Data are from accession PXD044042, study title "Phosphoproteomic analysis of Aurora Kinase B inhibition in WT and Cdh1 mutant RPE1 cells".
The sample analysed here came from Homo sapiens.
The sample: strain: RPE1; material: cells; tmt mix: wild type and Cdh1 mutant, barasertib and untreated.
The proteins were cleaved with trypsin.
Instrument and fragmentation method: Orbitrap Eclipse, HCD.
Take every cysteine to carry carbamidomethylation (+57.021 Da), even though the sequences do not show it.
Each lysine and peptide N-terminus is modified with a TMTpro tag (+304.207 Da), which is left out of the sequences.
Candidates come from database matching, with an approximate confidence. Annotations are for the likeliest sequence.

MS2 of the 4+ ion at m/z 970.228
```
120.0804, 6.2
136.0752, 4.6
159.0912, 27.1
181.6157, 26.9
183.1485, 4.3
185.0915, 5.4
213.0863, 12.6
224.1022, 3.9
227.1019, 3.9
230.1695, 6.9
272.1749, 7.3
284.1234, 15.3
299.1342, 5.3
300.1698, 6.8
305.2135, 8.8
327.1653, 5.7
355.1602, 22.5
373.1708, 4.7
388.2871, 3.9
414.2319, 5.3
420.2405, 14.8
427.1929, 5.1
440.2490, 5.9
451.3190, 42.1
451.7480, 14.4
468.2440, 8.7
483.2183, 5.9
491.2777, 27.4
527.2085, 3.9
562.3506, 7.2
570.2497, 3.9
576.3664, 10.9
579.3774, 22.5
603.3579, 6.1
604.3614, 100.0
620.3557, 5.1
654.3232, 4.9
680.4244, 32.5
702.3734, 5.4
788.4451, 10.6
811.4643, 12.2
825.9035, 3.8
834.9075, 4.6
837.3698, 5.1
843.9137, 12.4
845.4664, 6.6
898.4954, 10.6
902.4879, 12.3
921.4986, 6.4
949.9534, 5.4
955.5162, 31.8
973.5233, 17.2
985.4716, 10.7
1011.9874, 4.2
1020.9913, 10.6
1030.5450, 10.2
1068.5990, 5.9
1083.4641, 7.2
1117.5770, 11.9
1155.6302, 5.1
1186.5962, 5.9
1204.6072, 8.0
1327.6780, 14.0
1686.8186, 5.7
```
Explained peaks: 159.0912 imm(W), 185.0915 internal PS, 213.0863 internal DP, 272.1749 internal IW-CO, 284.1234 internal PDA, 299.1342 internal PSGG, 300.1698 internal IW, 305.2135 intact tag, 355.1602 internal PDAA, 373.1708 internal LGDS, 420.2405 b1, 427.1929 internal PSGGAG, 451.3190 y1, 468.2440 internal PDAAI, 491.2777 b2, 562.3506 y2-NH3, 576.3664 a3, 579.3774 y2, 604.3614 b3, 654.3232 internal PDAAIW, 680.4244 y3, 788.4451 b5, 811.4643 y4, 845.4664 b6, 898.4954 y5, 902.4879 b7, 955.5162 y6, 973.5233 b8, 1030.5450 b9, 1068.5990 y7, 1117.5770 b10, 1155.6302 y8, 1186.5962 b11-H2O, 1204.6072 b11, 1327.6780 y10, 1686.8186 b16-H3PO4
Candidates: {"DALPSGGAGSSLS[Phospho]QGDPDAAIWLGDSLGSMTQK": 0.90, "DALPSGGAGSS[Phospho]LSQGDPDAAIWLGDSLGSMTQK": 0.05}
Molecular formula: C150[13C]14H264N39[15N]4O60PS
Matched intensity: 74%
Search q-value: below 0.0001
Species: Homo sapiens
Precursor neutral mass: 3876.883 Da